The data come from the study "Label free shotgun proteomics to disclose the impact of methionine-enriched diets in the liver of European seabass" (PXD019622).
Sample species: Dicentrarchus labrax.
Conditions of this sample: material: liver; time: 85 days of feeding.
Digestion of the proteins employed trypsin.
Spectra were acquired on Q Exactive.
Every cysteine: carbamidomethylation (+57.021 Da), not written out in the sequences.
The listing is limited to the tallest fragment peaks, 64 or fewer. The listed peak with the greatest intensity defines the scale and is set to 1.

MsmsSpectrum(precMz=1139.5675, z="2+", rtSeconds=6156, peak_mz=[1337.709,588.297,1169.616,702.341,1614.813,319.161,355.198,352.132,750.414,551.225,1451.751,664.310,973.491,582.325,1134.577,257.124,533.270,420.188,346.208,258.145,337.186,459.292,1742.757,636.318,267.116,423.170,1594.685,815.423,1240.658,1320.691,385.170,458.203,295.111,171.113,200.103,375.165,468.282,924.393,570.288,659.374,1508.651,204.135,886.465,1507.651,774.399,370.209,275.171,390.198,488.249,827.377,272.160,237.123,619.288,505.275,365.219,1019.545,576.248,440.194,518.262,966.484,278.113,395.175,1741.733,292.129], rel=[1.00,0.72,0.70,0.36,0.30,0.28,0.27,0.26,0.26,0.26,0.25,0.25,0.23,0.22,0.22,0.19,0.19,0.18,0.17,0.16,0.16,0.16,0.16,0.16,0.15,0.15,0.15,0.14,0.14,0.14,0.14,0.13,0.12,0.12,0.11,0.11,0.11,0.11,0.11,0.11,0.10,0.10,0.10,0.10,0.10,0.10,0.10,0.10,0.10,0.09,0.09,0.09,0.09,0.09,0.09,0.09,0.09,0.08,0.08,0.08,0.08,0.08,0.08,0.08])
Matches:
- MYGAQIYNPAPVSALNPTADGK | very strong, 99%
Molecular formula: C101H156N26O32S
Theoretical neutral mass: 2277.1100 Da
Observed mass: 2277.120 Da
Residues whose order the peaks leave open: M1-Y2, P11-V12, P17-T18, G21-K22
Peak assignments: {"1337.709": "y14", "588.297": "y6", "1169.616": "y12", "702.341": "y7", "1614.813": "y16", "319.161": "y3", "355.198": "int. APVS", "352.132": "b3", "551.225": "b5", "1451.751": "y15", "664.310": "b6", "973.491": "y10", "582.325": "int. PVSALN", "257.124": "int. GAQ", "420.188": "int. YGAQ", "258.145": "int. VSA", "636.318": "a6", "267.116": "a2", "423.170": "b4", "815.423": "y8", "1240.658": "y13", "1320.691": "y14-NH3", "385.170": "int. PTAD", "295.111": "b2", "200.103": "int. AQ", "375.165": "int. YNP", "468.282": "int. PVSAL", "924.393": "b8-NH3", "570.288": "y6-H2O", "204.135": "y2", "886.465": "y9", "370.209": "int. GAQI", "390.198": "y4", "488.249": "int. IYNP", "827.377": "b7", "365.219": "int. PAPV", "278.113": "int. YN", "395.175": "a4", "292.129": "int. YGA"}
Probable co-eluting peptide: GITTYFSGNCCLEDAELAQK, 2+, precursor 1139.01. Ions: b2 171.113, b3 272.160, y2 275.171, y3 346.208, y4 459.292, y6 659.374, y7 774.399, y13 1507.651, y14 1594.685